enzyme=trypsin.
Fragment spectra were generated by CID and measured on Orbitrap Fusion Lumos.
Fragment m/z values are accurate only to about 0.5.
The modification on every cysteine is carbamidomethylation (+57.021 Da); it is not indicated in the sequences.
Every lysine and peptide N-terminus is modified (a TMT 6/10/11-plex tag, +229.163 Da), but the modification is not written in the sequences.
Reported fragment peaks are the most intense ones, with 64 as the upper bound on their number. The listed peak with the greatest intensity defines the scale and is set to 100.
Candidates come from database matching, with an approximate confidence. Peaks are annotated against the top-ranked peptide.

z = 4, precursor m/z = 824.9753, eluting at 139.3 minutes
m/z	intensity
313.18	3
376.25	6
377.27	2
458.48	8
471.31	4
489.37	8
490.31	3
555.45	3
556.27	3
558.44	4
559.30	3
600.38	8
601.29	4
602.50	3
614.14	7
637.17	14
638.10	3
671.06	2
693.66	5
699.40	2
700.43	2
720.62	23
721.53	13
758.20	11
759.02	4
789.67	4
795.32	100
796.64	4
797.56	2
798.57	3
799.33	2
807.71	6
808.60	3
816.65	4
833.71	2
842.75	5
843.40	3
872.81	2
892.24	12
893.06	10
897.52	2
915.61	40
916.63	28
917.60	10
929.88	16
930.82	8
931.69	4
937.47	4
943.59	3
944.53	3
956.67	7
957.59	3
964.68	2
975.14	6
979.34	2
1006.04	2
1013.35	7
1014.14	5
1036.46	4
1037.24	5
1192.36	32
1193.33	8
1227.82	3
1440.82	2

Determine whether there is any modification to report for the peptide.
No, nothing to report.

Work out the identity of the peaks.
376.25: y1 +K, 489.37: y2 +I, 915.61: y6, 458.48: y6²⁺, 637.17: y7²⁺ +K, 693.66: y8²⁺ +L, 758.20: y9²⁺ +E, 807.71: y10²⁺ +V, 929.88: y12²⁺ +DE, 979.34: y13²⁺ +V, 555.45: b3 +LLV, 720.62: b11²⁺, 892.24: b14²⁺ +DEV, 956.67: b15²⁺ +E, 897.52: y6-H2O, 490.31: y2 iso1, 916.63: y6 iso1

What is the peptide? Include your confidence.
LLVLEDENANVDEVELKPDTLIK
Estimated probability: 0.99

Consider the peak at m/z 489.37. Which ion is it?
The m/z 489.37 peak is y2, meaning the last 2 residues (IK), charge 1+.

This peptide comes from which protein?
Cullin-1 (CUL1, Q13616), residues 648 to 670.